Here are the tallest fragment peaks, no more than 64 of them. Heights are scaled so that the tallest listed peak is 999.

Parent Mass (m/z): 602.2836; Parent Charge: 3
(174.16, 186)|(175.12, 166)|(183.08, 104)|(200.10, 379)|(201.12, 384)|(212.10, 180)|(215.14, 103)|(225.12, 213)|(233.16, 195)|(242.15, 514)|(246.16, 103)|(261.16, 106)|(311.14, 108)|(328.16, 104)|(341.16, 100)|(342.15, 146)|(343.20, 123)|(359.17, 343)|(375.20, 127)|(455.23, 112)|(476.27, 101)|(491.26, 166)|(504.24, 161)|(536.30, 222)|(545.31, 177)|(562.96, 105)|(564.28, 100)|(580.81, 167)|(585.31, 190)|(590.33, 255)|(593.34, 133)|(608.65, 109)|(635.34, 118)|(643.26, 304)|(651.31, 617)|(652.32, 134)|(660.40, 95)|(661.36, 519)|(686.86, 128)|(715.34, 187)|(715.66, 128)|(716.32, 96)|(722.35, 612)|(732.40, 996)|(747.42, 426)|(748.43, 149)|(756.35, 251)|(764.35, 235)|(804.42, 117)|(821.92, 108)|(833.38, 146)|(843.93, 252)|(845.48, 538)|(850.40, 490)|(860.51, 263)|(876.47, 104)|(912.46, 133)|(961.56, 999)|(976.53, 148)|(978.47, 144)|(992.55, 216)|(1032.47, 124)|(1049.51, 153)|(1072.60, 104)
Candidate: AQQEDAIAQQAFEEAR (firm)
Calculated monoisotopic mass: 1803.8388 Da; Bonds covered: 12 of 15; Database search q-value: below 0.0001
Explained peaks: {"175.12": "y1+", "183.08": "b2-NH3+", "200.10": "b2+", "246.16": "y2+", "311.14": "b3-NH3+", "328.16": "b3+", "375.20": "y3+", "504.24": "y4+", "643.26": "b6+", "651.31": "y5+", "722.35": "y6+", "756.35": "b7+", "833.38": "y7-NH3+", "850.40": "y7+", "978.47": "y8+", "1032.47": "y9-NH3+", "1049.51": "y9+"}
Likely co-fragmented peptide: NPFLAAVTTNR, 2+, precursor 602.33. Ions: b2+ 212.10, b3+ 359.17, y4+ 491.26, y5+ 590.33, y6+ 661.36, y7+ 732.40, y8+ 845.48, y9+ 992.55

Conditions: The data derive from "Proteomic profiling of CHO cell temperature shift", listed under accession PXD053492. Species sampled: Cricetulus griseus. Experimental condition: strain: CHO-K1 (monoclonal antibody producing); material: cells; medium: SFM-II; treatment: 37 °C (no shift). The protease used was trypsin. For these measurements the instrument was Orbitrap Eclipse and fragmentation was done by HCD.